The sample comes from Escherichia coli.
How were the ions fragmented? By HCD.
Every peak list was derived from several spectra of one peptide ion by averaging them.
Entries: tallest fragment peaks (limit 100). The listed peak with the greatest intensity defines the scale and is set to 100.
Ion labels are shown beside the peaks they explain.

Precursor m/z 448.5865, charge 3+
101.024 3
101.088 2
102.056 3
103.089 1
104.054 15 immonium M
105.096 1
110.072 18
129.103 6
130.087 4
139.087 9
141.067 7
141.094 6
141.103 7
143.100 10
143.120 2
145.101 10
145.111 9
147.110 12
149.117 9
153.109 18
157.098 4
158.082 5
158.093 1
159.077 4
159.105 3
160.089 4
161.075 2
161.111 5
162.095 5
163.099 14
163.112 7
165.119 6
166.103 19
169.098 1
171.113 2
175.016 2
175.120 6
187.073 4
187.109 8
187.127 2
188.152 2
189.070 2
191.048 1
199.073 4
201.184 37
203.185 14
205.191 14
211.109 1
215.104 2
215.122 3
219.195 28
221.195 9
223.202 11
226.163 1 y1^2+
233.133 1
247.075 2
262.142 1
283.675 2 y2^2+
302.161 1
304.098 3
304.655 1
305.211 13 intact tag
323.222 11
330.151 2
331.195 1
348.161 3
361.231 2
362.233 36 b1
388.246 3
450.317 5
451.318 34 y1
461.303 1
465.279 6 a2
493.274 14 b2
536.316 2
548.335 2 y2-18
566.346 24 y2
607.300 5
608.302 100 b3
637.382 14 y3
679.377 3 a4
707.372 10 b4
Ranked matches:
1. (+304.21)-GMDVADK(+304.21) (99%)
Modified residues: an iTRAQ 8-plex tag on the N-terminus and an iTRAQ 8-plex tag on K7
Calculated monoisotopic mass: 1342.7376 Da
Matched intensity: 40%
Cleavages seen: 6 of 6
Protein match: Peptidyl-prolyl cis-trans isomerase A (ppiA, P0AFL3)
Position in protein: 155-161